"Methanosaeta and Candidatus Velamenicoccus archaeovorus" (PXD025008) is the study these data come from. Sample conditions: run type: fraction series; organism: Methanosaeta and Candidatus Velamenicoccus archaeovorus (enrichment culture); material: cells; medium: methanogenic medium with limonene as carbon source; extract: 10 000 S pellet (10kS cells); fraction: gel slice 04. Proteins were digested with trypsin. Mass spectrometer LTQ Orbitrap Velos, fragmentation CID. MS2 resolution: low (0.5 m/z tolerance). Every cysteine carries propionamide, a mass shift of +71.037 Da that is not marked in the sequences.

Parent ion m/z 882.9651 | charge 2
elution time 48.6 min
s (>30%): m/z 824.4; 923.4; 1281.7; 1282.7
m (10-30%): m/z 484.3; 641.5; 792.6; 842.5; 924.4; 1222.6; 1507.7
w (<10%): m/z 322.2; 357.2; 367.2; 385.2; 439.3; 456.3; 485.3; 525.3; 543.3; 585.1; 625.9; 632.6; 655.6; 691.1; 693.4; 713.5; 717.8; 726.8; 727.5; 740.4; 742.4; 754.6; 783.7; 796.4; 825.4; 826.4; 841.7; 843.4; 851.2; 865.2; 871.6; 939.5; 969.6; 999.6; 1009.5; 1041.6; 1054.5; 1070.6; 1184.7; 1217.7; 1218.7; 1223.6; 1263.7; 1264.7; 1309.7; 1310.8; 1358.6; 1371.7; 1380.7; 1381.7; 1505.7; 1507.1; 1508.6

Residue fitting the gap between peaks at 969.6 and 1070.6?
Spacing 101.0 -> threonine (T), residue mass 101.0.

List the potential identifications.
VGVEVPNTQTSM[Oxidation]VFLK - near certain, 99%

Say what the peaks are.
367.2 = b(4)-H2O, 385.2 = b(4), 456.3 = a(5), 484.3 = b(5), 485.3 = b(5)+i, 641.5 = y(11)(2+), 691.1 = y(12)(2+), 740.4 = y(6), 796.4 = b(8), 824.4 = y(7)-NH3 or y(15)-H2O(2+), 969.6 = y(8), 1070.6 = y(9), 1263.7 = y(11)-H2O, 1264.7 = y(11)-NH3, 1281.7 = y(11), 1282.7 = y(11)+i, 1358.6 = b(13), 1380.7 = y(12), 1381.7 = y(12)+i, 1505.7 = b(14)

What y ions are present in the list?
y6, y8, y9, y11 and y12.